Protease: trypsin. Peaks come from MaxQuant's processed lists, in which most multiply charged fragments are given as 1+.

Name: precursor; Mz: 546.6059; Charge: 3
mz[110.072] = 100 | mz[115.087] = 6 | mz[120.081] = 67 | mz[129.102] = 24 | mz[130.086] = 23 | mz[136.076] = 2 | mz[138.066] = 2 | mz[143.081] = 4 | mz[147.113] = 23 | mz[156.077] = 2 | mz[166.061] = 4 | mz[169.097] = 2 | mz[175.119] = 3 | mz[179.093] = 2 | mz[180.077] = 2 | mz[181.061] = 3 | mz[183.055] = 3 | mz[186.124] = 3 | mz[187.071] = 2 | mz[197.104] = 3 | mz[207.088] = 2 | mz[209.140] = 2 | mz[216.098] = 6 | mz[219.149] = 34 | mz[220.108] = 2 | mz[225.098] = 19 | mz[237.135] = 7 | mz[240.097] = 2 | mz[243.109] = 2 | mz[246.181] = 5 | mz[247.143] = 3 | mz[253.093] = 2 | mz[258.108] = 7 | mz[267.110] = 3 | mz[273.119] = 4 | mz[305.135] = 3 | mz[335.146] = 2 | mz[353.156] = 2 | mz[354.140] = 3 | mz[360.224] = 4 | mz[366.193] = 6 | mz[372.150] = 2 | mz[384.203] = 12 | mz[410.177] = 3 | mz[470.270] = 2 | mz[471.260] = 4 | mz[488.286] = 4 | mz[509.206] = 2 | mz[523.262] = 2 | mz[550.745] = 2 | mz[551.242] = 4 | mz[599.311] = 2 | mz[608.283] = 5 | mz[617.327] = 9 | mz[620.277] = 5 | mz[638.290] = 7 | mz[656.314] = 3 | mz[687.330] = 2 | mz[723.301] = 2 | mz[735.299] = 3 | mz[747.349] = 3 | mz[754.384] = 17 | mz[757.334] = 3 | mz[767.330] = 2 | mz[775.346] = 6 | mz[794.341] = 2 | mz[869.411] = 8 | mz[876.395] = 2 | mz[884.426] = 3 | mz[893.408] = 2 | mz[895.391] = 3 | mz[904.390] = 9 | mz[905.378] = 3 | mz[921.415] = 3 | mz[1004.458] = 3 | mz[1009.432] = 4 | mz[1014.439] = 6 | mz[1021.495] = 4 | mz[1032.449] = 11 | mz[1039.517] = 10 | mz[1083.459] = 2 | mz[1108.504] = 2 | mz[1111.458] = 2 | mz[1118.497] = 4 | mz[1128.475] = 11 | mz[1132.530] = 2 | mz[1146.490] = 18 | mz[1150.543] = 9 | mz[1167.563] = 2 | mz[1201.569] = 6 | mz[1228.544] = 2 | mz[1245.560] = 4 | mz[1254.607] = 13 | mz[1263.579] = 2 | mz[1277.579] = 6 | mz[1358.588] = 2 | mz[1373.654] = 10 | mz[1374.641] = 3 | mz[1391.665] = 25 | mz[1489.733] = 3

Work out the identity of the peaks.
y1 +K (147.113) | y2 +V (246.181) | y3 +N (360.224) | y4 +Q (488.286) | y5 +E (617.327) | y6 +H (754.384) | y7 +D (869.411) | y9 +GL (1039.517) | y11 +SQ (1254.607) | y12 +H (1391.665) | b2 +FV (247.143) | b3 +H (384.203) | b6 +SQG (656.314) | b8 +LD (884.426) | y1-H2O (129.102) | y1-NH3 (130.086) | y4-H2O (470.270) | y4-NH3 (471.260) | y5-H2O (599.311) | y12-H2O (1373.654) | y12-H2O^2+ (687.330) | b3-H2O (366.193) | b9-NH3 (1004.458) | a2 (219.149) | internal-HS-CO (197.104) | internal-HS-H2O (207.088) | internal-VH-CO (209.140) | internal-SQ (216.098) | internal-HS (225.098) | internal-VH (237.135) | internal-EQ-H2O (240.097) | internal-QN (243.109) | internal-DH (253.093) | internal-EQ (258.108) | internal-HE (267.110) | internal-SQG (273.119) | internal-HSQ-H2O (335.146) | internal-HSQ (353.156) | internal-EQN-H2O (354.140) | internal-EQN (372.150) | internal-HSQG (410.177) | internal-HEQN (509.206) | Imm-H (110.072) | Imm-F (120.081)

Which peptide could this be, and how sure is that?
FVHSQGLDHEQNVK
Est. probability: 99%
Close rivals: -

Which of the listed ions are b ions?
b2, b3, b6 and b8.

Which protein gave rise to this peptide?
Eukaryotic translation initiation factor 3 subunit M (LOC118263919, A0A2H1VD71, Spodoptera frugiperda), residues 263 to 276 (shared; other genes: 1).

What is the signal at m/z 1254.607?
Peak m/z 1254.607 -> y11: the last 11 residues (SQGLDHEQNVK), charge 1+.